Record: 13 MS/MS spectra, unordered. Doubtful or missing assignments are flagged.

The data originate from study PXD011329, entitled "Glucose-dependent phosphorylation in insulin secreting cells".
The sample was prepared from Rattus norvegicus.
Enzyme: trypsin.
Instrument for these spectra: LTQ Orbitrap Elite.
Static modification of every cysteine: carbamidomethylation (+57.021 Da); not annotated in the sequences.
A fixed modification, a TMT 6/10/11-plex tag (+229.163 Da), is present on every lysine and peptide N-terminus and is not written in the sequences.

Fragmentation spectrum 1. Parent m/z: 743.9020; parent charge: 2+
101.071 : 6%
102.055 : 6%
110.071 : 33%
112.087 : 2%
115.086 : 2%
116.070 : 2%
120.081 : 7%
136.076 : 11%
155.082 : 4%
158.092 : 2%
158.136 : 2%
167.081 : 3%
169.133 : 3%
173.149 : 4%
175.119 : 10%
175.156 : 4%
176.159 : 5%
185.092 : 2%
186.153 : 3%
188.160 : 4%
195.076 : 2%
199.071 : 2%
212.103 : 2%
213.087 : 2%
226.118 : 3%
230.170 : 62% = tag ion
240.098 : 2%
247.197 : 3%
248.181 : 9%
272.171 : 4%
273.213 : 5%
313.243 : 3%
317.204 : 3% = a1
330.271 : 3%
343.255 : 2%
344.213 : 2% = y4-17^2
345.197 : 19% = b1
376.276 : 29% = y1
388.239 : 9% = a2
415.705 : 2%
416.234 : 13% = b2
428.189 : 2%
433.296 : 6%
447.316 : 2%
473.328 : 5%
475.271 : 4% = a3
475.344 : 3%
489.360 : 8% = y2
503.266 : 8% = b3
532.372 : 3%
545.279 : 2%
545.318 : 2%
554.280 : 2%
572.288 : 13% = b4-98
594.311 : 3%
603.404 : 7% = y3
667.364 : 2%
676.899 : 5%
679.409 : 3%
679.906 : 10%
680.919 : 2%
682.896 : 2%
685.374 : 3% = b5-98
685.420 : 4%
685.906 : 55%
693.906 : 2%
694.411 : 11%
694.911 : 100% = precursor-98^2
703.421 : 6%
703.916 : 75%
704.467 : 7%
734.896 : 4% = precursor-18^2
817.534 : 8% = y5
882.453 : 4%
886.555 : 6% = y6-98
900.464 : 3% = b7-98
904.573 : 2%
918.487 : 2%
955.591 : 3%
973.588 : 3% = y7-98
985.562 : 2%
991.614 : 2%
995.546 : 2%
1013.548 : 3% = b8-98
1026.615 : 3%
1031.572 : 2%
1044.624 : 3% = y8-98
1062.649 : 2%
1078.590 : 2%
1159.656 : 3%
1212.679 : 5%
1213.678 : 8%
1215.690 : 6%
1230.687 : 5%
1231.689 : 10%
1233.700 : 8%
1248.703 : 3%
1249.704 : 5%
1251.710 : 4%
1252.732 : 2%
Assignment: DASS(ph)LTNLK
Estimated confidence: 95%
Chemical formula: C55[13C]8H110N13[15N]2O23P; Source protein: Phospholipid phosphatase-related protein type 4 (Plppr4, Q7TMB7)

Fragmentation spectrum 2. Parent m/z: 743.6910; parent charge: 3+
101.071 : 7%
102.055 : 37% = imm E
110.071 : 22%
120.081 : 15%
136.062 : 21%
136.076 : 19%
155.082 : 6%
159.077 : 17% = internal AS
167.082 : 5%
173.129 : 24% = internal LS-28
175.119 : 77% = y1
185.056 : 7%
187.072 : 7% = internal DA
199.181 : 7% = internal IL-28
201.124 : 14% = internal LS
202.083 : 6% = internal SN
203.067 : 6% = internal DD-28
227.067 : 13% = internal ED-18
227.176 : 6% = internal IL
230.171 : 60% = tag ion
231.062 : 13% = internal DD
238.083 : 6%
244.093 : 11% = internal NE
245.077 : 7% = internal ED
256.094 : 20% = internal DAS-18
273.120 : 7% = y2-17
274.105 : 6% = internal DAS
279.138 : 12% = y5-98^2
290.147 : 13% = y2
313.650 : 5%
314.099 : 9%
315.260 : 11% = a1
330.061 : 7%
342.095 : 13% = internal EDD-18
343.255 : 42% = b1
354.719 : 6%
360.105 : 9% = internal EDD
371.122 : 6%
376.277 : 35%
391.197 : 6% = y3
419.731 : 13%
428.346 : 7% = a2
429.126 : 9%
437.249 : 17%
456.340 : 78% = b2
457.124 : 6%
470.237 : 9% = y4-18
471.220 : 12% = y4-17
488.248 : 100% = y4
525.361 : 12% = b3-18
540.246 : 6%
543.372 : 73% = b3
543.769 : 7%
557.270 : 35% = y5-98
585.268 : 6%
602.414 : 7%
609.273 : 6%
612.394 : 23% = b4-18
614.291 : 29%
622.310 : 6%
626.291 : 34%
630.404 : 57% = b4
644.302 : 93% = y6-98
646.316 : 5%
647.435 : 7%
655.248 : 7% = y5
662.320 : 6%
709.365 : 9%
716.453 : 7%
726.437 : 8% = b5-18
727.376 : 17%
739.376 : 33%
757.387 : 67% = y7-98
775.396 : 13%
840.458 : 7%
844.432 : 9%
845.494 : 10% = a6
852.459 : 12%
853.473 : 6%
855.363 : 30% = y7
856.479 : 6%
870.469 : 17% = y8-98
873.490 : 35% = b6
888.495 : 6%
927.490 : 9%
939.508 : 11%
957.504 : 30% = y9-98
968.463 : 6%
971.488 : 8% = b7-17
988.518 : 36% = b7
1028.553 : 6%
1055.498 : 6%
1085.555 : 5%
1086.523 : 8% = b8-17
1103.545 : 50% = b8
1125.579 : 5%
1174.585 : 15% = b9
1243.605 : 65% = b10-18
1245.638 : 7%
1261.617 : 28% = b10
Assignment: LLSSNEDDASILSS(ph)PTDR
Estimated confidence: 99%
Chemical formula: C86[13C]4H151N23[15N]O39P; Source protein: Mediator of RNA polymerase II transcription subunit 24 (Med24, Q4V8B3)

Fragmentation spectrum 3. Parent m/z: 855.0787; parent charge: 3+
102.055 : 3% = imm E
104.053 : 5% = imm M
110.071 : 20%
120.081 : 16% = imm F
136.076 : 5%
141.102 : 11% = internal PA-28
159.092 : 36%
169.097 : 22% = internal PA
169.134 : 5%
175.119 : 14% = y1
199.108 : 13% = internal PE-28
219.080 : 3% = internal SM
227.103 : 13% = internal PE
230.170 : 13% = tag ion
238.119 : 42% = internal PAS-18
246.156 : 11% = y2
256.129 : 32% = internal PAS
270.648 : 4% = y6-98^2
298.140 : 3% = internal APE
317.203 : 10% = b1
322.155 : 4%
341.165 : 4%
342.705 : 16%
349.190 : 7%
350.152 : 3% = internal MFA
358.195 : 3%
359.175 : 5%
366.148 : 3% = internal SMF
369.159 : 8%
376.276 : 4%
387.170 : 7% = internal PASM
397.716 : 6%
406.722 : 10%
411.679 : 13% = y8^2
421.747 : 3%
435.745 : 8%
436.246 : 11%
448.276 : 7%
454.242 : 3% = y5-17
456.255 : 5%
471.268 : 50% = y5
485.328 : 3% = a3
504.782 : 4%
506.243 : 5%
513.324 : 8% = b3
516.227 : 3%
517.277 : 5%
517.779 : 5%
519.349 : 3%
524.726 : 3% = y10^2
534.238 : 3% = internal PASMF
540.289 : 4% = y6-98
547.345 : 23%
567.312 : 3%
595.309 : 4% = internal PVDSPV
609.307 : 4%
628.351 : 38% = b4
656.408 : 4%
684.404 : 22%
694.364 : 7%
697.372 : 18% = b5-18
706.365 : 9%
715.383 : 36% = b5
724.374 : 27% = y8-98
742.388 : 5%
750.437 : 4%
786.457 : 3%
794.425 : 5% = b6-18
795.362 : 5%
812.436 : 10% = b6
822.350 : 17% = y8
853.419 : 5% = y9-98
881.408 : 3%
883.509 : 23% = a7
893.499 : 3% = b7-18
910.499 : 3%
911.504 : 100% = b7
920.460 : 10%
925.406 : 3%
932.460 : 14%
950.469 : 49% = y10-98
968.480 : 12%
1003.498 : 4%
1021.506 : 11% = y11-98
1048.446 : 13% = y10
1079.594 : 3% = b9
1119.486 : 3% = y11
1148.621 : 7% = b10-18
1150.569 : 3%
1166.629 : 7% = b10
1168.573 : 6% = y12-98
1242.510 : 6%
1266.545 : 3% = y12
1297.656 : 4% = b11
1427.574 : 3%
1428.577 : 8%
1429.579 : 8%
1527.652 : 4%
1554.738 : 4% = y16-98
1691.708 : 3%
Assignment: SPVDSPVPASMFAPEPSS(ph)PGAAR
Estimated confidence: 95%
Chemical formula: C106[13C]4H173N27[15N]O38PS; Source protein: GTP-binding protein 1 (Gtpbp1, D2XV59)

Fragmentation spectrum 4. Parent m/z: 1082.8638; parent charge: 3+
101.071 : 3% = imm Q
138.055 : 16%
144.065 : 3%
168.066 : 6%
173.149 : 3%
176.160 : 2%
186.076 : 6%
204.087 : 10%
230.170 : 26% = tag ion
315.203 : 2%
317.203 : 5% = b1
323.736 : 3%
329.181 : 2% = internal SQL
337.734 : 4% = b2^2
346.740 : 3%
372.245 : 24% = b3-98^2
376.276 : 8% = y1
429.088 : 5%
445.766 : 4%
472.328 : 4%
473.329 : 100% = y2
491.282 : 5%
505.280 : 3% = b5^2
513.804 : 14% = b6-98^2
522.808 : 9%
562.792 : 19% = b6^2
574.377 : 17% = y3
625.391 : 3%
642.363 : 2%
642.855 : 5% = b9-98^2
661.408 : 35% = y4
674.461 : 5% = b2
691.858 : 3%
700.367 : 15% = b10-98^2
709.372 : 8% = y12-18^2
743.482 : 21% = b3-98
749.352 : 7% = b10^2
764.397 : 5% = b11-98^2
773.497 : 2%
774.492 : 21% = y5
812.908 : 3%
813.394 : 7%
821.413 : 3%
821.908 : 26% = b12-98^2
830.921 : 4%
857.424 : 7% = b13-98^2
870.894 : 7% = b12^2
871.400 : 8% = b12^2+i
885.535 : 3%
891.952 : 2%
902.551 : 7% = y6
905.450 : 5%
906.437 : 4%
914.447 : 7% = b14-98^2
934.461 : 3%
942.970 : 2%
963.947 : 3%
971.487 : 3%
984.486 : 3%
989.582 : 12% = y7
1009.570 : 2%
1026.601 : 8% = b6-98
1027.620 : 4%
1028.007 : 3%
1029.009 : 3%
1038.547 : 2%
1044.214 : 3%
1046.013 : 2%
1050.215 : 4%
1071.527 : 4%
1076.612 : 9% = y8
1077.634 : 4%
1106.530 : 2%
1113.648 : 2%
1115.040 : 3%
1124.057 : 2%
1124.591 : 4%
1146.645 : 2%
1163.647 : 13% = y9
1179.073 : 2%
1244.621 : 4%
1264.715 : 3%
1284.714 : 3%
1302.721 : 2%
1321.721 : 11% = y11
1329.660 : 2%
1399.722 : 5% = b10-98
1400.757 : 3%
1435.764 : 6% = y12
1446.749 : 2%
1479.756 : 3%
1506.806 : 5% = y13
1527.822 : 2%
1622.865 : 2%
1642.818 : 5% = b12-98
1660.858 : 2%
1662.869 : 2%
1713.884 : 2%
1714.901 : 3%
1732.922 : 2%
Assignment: SKS(ph)PADSGNDQDANGTSSSQLSTPK
Estimated confidence: 99%
Chemical formula: C121[13C]12H220N34[15N]3O54P; Source protein: Neuronal migration protein doublecortin (Dcx, Q9ESI7)

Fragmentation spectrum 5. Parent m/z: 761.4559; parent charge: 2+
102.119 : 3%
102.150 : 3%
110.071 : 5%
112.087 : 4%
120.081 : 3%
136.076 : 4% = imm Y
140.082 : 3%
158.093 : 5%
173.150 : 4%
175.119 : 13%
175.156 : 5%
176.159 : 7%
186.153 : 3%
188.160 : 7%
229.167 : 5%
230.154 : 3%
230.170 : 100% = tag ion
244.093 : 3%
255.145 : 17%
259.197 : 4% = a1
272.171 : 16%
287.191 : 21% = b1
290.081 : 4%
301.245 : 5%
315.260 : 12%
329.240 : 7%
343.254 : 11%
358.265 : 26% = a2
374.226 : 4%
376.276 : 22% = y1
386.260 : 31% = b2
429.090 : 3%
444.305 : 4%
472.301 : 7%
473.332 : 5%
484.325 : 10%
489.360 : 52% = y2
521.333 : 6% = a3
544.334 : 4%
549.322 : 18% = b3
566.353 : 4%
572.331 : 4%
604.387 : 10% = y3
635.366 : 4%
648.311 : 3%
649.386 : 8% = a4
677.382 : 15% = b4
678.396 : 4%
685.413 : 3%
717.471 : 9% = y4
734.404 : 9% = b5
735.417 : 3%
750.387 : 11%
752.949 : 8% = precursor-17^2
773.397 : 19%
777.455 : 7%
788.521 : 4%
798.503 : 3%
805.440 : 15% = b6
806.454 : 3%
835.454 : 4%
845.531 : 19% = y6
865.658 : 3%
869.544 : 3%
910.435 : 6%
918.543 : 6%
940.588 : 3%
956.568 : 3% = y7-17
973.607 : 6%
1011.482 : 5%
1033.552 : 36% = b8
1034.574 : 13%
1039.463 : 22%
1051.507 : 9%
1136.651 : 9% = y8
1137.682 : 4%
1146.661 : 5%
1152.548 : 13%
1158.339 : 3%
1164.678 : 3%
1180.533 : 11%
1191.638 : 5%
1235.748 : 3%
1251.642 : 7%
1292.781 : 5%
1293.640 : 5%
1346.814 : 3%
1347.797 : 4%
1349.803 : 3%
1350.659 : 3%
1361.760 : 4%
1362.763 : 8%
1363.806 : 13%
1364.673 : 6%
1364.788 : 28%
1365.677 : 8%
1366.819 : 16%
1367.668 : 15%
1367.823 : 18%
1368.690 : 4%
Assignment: GVYQGALDLK
Estimated confidence: 99%
Chemical formula: C64[13C]8H118N14[15N]2O19; Source protein: E3 ubiquitin/ISG15 ligase TRIM25 (Trim25, Q6P7B3)

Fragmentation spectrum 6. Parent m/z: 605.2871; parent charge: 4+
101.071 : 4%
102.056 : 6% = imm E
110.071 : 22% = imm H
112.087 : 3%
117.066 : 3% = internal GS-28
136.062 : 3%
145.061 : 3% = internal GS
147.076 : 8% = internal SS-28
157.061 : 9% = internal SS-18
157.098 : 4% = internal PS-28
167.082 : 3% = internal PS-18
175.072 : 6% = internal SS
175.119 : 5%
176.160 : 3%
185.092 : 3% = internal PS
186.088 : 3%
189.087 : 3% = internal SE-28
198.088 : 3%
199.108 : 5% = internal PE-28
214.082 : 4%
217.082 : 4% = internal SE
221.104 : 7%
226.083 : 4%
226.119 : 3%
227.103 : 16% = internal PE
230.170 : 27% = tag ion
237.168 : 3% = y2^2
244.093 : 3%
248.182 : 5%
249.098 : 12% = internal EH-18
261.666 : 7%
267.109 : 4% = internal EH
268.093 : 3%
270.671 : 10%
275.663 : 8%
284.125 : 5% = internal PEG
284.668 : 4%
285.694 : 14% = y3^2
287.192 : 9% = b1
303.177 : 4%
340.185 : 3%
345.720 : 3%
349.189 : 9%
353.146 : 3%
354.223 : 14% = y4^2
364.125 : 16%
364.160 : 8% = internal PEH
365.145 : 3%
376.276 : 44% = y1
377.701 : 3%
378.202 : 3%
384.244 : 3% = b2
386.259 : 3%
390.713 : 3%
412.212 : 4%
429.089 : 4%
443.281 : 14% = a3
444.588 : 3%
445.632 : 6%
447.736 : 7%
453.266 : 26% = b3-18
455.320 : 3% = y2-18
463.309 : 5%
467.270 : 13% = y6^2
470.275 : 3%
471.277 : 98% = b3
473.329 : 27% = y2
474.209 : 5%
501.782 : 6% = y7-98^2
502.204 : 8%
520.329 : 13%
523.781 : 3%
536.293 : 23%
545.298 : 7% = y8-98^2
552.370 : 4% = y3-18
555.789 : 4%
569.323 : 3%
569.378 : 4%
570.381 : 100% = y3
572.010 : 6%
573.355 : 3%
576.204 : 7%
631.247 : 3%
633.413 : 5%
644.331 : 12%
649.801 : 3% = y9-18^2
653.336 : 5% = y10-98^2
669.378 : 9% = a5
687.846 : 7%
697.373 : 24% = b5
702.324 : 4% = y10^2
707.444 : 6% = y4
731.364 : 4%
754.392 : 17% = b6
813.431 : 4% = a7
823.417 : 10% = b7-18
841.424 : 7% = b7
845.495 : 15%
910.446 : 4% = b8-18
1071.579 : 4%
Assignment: GPSPEGSSSSESS(ph)PEHPPK
Estimated confidence: 95%
Chemical formula: C93[13C]8H159N24[15N]2O40P; Source protein: Serine/arginine repetitive matrix 2 (Srrm2, A0A8I6A2Y2)

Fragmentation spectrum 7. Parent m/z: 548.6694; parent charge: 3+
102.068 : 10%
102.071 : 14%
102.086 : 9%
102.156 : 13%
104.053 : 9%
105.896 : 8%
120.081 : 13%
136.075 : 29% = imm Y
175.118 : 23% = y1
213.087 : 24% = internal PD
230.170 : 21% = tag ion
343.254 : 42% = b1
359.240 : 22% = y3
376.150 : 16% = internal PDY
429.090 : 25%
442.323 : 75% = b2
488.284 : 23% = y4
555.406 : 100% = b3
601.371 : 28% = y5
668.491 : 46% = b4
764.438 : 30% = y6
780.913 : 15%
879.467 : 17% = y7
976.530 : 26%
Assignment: IVILPDYLEIAR
Estimated confidence: 99%
Chemical formula: C75[13C]4H131N16[15N]O20; Source protein: Ubiquitin carboxyl-terminal hydrolase (Usp5, A6ILL7)

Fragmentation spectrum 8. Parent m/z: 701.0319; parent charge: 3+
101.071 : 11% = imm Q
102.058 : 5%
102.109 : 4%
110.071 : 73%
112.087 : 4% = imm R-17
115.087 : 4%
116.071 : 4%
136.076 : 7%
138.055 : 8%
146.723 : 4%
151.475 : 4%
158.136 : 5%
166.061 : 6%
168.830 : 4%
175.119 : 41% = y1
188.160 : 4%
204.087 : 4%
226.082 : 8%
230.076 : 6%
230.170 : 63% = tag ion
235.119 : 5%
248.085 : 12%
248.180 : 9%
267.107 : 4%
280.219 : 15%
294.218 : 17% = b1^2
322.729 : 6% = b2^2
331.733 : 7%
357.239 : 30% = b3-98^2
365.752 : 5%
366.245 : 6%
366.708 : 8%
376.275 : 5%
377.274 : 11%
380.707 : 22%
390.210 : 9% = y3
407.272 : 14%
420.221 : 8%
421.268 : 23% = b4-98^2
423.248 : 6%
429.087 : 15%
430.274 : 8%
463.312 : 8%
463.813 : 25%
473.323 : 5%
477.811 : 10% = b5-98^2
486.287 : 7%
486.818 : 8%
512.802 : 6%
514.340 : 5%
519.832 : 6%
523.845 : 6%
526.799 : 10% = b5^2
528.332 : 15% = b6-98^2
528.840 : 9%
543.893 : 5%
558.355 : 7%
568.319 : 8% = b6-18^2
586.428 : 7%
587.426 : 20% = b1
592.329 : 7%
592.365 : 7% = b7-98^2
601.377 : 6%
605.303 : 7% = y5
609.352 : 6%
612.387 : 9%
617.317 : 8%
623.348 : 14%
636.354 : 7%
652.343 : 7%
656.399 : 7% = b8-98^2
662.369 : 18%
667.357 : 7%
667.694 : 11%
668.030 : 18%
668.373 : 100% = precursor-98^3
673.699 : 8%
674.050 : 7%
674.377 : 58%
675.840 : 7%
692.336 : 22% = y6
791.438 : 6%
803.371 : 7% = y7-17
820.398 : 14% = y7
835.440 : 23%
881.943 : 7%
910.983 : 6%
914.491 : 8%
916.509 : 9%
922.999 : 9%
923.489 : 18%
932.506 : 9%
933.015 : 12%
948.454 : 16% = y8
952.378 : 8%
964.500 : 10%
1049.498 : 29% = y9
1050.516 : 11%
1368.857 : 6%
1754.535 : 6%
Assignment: KGS(ph)QITQQSTNQSR
Estimated confidence: 99%
Chemical formula: C77[13C]8H148N25[15N]2O32P; Source protein: Cyclin-dependent kinase 9 (Cdk9, Q641Z4)

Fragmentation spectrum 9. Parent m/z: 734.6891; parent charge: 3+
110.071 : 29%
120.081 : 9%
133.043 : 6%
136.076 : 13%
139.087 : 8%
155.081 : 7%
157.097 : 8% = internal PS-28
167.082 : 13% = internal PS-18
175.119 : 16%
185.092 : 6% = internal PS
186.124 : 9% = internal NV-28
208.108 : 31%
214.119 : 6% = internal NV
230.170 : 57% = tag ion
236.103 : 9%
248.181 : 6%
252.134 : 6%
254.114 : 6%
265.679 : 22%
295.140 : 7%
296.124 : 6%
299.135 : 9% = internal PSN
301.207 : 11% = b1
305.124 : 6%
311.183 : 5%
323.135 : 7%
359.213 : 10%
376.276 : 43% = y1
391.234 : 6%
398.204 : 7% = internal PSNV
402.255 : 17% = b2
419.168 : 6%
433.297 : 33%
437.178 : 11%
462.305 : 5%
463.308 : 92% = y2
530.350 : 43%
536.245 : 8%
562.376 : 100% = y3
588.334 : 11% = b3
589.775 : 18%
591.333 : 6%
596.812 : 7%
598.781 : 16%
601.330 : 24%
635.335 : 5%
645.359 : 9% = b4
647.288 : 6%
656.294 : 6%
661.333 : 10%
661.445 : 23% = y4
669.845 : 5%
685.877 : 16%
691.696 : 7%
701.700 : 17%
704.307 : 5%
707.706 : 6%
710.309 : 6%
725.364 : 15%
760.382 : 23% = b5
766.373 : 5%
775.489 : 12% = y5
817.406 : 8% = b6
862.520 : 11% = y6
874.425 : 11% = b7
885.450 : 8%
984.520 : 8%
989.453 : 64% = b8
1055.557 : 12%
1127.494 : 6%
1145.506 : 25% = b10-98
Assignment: ATWGDGGDSS(ph)PSNVVSK
Estimated confidence: 85%
Close rivals: ATWGDGGDS(ph)SPSNVVSK [15%]
Chemical formula: C85[13C]8H147N22[15N]2O35P; Source protein: Synaptosomal-associated protein 23 (Snap23, O70377)

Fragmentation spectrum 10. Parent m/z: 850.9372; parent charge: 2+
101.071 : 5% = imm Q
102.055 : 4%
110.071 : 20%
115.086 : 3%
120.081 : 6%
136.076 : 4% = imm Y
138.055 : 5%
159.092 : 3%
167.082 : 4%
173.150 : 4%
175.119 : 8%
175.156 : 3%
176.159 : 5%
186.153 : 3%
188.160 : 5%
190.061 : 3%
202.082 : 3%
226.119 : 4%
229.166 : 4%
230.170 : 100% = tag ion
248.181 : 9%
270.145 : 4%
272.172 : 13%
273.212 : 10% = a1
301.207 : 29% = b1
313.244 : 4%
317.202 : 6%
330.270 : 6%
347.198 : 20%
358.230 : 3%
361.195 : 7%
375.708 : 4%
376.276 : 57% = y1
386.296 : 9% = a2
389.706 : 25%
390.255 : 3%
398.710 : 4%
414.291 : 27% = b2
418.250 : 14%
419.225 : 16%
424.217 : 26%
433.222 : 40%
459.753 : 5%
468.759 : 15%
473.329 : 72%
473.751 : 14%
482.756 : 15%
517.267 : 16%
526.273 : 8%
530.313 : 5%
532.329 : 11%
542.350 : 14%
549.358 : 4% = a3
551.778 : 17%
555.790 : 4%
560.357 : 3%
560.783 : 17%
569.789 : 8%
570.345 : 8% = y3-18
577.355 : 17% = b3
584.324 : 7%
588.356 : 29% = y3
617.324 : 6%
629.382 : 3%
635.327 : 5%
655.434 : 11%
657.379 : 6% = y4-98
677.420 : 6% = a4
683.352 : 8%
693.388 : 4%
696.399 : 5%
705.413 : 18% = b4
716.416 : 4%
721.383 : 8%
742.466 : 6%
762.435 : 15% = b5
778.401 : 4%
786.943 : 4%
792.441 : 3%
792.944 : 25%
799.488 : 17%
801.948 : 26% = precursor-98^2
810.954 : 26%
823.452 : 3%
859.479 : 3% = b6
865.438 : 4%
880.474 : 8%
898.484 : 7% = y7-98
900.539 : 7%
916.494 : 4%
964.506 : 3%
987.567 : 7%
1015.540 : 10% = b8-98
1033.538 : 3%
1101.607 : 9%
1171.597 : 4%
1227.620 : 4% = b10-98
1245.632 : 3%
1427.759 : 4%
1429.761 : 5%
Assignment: AIYQGPSS(ph)PDK
Estimated confidence: 90%
Close rivals: AIYQGPS(ph)SPDK [10%]
Chemical formula: C67[13C]8H120N15[15N]2O25P; Source protein: Catechol O-methyltransferase (Comt, P22734)

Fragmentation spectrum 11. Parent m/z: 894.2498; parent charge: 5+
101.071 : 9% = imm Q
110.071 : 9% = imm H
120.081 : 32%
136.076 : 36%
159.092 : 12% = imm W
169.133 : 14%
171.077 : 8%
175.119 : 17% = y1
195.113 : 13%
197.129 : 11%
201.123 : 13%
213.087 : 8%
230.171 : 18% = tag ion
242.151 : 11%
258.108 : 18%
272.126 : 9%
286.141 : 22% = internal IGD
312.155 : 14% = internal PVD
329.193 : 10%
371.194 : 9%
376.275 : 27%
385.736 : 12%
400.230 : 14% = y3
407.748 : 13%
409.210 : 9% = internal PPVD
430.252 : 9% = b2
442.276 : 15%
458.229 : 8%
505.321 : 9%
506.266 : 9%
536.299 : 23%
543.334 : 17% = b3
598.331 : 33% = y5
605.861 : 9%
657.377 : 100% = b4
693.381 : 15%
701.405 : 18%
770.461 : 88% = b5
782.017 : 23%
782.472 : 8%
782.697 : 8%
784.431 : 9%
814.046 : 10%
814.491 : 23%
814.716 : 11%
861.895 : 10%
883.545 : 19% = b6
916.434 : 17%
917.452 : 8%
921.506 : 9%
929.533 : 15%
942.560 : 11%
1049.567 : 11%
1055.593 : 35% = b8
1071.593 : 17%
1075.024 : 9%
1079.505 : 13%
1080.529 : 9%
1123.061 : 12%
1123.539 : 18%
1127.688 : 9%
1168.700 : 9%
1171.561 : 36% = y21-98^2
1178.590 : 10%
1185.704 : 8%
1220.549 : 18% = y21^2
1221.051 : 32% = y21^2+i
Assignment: EALNIIGDISTSTVSTPVPPPVDDTWLQNTSSHS(ph)PTPQR
Estimated confidence: 50%
Close rivals: EALNIIGDISTSTVSTPVPPPVDDTWLQNTS(ph)SHSPTPQR [20%]; EALNIIGDISTSTVSTPVPPPVDDTWLQNTSS(ph)HSPTPQR [15%]; something unlisted [15%]
Source protein: Dynamin-2 (Dnm2, P39052)

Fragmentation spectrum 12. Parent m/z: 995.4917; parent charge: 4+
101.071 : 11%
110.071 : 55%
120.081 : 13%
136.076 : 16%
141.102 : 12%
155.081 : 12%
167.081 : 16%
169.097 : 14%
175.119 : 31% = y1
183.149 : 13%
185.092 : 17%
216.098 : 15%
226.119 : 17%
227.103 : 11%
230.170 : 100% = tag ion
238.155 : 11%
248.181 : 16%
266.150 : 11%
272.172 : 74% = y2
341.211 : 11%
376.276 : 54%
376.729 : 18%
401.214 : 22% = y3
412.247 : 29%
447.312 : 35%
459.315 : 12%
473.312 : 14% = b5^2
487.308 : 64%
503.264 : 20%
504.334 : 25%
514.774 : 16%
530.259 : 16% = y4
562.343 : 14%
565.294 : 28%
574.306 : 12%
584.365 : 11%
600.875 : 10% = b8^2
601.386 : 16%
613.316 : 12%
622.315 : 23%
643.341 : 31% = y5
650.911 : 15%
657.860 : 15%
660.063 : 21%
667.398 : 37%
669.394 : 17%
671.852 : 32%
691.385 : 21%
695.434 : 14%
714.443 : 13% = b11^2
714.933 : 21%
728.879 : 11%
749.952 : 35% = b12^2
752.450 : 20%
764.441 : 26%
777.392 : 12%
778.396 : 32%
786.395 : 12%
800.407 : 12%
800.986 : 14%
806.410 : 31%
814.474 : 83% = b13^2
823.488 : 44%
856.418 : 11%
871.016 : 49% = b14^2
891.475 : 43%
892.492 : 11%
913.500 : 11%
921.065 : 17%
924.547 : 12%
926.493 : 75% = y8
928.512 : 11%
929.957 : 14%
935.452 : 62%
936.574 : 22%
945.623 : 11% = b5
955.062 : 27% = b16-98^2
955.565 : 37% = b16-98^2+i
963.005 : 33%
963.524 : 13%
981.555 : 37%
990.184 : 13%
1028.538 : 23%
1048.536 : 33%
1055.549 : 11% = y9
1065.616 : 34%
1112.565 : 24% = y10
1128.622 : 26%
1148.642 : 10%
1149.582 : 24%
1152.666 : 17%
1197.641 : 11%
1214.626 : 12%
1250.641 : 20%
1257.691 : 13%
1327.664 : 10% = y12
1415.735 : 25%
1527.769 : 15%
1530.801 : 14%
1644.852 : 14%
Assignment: SATVKPGTVGAAELVS(ph)PCESGDNTGEPSVLEEPR
Estimated confidence: 80%
Close rivals: SATVKPGTVGAAELVSPCES(ph)GDNTGEPSVLEEPR [5%]

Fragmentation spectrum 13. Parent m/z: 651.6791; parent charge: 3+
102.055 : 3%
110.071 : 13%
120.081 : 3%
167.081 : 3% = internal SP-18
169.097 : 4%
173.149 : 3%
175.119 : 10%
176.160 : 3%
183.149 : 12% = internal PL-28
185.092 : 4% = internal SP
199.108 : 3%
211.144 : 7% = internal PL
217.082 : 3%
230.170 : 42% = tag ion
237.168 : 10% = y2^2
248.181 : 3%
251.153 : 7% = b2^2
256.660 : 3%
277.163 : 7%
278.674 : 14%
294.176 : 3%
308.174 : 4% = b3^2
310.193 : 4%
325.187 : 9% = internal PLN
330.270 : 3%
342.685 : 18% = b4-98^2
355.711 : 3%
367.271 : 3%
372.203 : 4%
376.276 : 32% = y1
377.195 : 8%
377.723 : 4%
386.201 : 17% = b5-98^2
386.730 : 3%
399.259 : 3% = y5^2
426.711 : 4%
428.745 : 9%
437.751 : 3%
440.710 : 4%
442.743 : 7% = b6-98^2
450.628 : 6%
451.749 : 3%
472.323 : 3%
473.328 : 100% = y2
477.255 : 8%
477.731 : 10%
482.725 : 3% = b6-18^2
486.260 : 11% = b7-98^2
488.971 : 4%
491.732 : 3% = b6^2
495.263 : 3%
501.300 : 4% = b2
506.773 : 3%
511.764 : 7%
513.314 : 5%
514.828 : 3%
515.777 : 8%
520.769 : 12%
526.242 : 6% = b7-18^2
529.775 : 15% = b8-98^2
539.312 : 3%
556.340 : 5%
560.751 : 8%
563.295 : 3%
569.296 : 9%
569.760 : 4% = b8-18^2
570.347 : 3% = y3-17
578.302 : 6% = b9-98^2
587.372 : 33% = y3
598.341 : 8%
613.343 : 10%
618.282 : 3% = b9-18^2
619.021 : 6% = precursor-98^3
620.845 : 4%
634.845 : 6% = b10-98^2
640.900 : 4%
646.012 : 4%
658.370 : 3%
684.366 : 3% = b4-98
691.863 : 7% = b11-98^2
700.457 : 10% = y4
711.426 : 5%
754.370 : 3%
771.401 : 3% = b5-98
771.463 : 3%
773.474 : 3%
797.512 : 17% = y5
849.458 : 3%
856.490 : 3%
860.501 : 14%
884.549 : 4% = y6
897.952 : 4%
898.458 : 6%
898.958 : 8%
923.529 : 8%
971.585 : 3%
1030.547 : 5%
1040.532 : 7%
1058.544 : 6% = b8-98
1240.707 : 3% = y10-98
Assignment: RDNS(ph)SLSSPLNPK
Estimated confidence: 95%
Chemical formula: C74[13C]8H140N21[15N]2O29P; Source protein: Tyrosine-protein kinase BAZ1B (Baz1b, A6J0E2)